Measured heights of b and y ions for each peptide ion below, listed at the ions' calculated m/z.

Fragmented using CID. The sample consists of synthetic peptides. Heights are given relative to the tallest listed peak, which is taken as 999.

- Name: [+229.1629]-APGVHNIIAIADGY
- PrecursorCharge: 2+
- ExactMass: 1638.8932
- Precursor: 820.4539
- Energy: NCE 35
301.207, int 20 (b1)
354.130, int 20 (y3)
425.167, int 20 (y4)
459.772, int 240 (b7++)
516.314, int 240 (b8++)
538.251, int 60 (y5)
543.783, int 20 (y10++)
551.832, int 999 (b9++)
554.350, int 70 (b4)
593.317, int 10 (y11++)
608.374, int 450 (b10++)
609.288, int 50 (y6)
621.828, int 40 (y12++)
643.893, int 180 (b11++)
670.354, int 30 (y13++)
691.409, int 70 (b5)
701.406, int 470 (b12++)
722.372, int 50 (y7)
729.917, int 200 (b13++)
805.452, int 120 (b6)
835.456, int 10 (y8)
918.536, int 110 (b7)
949.499, int 20 (y9)
1031.620, int 210 (b8)
1086.558, int 40 (y10)
1102.657, int 100 (b9)
1215.741, int 50 (b10)
1286.778, int 20 (b11)
1339.700, int 20 (y13)

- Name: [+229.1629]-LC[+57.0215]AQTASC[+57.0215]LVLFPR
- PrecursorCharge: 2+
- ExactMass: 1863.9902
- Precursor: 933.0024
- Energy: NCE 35
272.172, int 60 (y2)
343.254, int 340 (b1)
419.240, int 190 (y3)
503.285, int 519 (b2)
531.792, int 20 (y9++)
532.324, int 290 (y4)
574.322, int 340 (b3)
631.393, int 170 (y5)
702.381, int 679 (b4)
744.477, int 160 (y6)
761.879, int 20 (y13++)
803.428, int 400 (b5)
874.465, int 430 (b6)
904.507, int 390 (y7)
961.497, int 190 (b7)
991.539, int 529 (y8)
1062.576, int 639 (y9)
1121.528, int 290 (b8)
1163.624, int 789 (y10)
1234.612, int 350 (b9)
1291.683, int 470 (y11)
1333.681, int 599 (b10)
1362.720, int 539 (y12)
1446.765, int 440 (b11)
1522.750, int 999 (y13)
1593.833, int 220 (b12)
1690.886, int 90 (b13)

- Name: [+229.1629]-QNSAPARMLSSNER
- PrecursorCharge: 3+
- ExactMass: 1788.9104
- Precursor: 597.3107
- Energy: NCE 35
175.119, int 80 (y1)
304.162, int 27 (y2)
358.229, int 107 (b1)
418.204, int 27 (y3)
472.272, int 93 (b2)
477.770, int 306 (b7++)
496.751, int 27 (y8++)
505.237, int 80 (y4)
532.269, int 40 (y9++)
543.290, int 93 (b8++)
559.304, int 200 (b3)
580.796, int 107 (y10++)
592.269, int 27 (y5)
599.832, int 53 (b9++)
616.314, int 40 (y11++)
630.341, int 453 (b4)
643.348, int 53 (b10++)
659.830, int 93 (y12++)
686.864, int 80 (b11++)
705.353, int 200 (y6)
716.852, int 280 (y13++)
727.394, int 13 (b5)
743.885, int 440 (b12++)
798.431, int 80 (b6)
808.407, int 999 (b13++)
836.393, int 253 (y7)

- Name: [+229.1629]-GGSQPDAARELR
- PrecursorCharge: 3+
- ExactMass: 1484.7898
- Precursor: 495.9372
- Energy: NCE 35
175.119, int 60 (y1)
288.203, int 529 (y2)
344.213, int 20 (b2)
358.214, int 999 (y6++)
417.246, int 30 (y3)
431.245, int 50 (b3)
464.254, int 30 (y8++)
535.283, int 80 (b9++)
559.304, int 200 (b4)
599.804, int 589 (b10++)
600.310, int 629 (y11++)
656.357, int 180 (b5)
715.421, int 20 (y6)
771.383, int 370 (b6)

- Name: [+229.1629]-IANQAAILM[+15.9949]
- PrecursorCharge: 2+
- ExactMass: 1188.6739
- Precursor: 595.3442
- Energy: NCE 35
279.137, int 480 (y2)
343.254, int 20 (b1)
392.221, int 160 (y3)
414.291, int 20 (b2)
463.258, int 60 (y4)
528.334, int 20 (b3)
534.296, int 20 (y5)
656.393, int 30 (b4)
662.354, int 10 (y6)
727.430, int 70 (b5)
776.397, int 20 (y7)
798.467, int 370 (b6)
847.434, int 10 (y8)
911.551, int 999 (b7)
1024.635, int 500 (b8)

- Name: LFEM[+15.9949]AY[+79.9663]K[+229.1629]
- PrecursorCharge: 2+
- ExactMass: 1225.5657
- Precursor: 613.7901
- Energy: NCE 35
261.160, int 160 (b2)
376.276, int 470 (y1)
390.202, int 140 (b3)
419.193, int 380 (y4++)
483.714, int 440 (y5++)
537.238, int 240 (b4)
557.248, int 440 (y6++)
619.305, int 490 (y2)
690.343, int 999 (y3)
837.378, int 519 (y4)
851.305, int 110 (b6)
966.421, int 60 (y5)

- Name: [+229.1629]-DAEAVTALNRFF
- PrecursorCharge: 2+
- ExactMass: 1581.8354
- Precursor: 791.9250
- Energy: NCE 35
313.155, int 40 (y2)
345.197, int 519 (b1)
384.214, int 20 (y6++)
416.234, int 180 (b2)
434.737, int 20 (y7++)
469.256, int 50 (y3)
519.790, int 20 (y9++)
545.277, int 599 (b3)
583.299, int 80 (y4)
584.311, int 70 (y10++)
616.314, int 529 (b4)
619.830, int 20 (y11++)
635.851, int 999 (b10++)
696.383, int 500 (y5)
715.382, int 460 (b5)
767.420, int 150 (y6)
816.430, int 190 (b6)
868.468, int 260 (y7)
887.467, int 240 (b7)
967.536, int 140 (y8)
1000.551, int 140 (b8)
1038.573, int 250 (y9)
1114.594, int 70 (b9)
1167.616, int 60 (y10)
1238.653, int 130 (y11)

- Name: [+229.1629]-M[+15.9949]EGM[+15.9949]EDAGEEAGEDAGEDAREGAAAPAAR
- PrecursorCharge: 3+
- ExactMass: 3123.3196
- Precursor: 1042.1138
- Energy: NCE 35
520.783, int 856 (y11++)
578.297, int 71 (y12++)
684.379, int 71 (y8)
706.847, int 999 (y15++)
764.361, int 143 (y16++)
892.912, int 214 (y19++)
954.375, int 214 (b6)
957.433, int 143 (y20++)
1021.954, int 71 (y21++)
1085.983, int 999 (y23++)
1143.497, int 71 (y24++)
1310.047, int 143 (y27++)
1712.646, int 143 (b14)

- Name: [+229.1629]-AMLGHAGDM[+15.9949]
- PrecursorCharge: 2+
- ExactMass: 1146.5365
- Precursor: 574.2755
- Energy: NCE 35
166.053, int 13 (y1)
281.080, int 39 (y2)
301.207, int 13 (b1)
338.102, int 53 (y3)
370.210, int 263 (b5++)
405.728, int 197 (b6++)
409.139, int 184 (y4)
432.248, int 39 (b2)
434.239, int 131 (b7++)
491.753, int 999 (b8++)
545.332, int 66 (b3)
546.198, int 53 (y5)
602.353, int 105 (b4)
603.219, int 53 (y6)
716.303, int 26 (y7)
739.412, int 342 (b5)
810.449, int 171 (b6)
867.471, int 26 (b7)
982.498, int 26 (b8)

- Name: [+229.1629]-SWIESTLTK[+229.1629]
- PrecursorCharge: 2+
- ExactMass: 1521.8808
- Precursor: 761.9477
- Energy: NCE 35
317.202, int 310 (b1)
376.276, int 420 (y1)
477.323, int 579 (y2)
503.282, int 599 (b2)
590.407, int 370 (y3)
616.366, int 609 (b3)
691.455, int 320 (y4)
745.408, int 899 (b4)
778.487, int 949 (y5)
832.440, int 320 (b5)
907.530, int 999 (y6)
933.488, int 250 (b6)
1020.614, int 659 (y7)
1046.572, int 300 (b7)
1147.620, int 280 (b8)
1206.693, int 430 (y8)

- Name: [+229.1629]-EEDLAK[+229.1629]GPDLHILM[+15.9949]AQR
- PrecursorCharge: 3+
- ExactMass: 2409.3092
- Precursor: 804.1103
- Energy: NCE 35
572.834, int 200 (b6++)
601.345, int 100 (b7++)
603.282, int 500 (b3)
707.385, int 999 (b9++)
763.927, int 200 (b10++)
832.456, int 200 (b11++)
888.998, int 100 (b12++)
904.524, int 599 (y14++)
945.540, int 100 (b13++)
997.561, int 400 (y8)
1118.606, int 100 (b16++)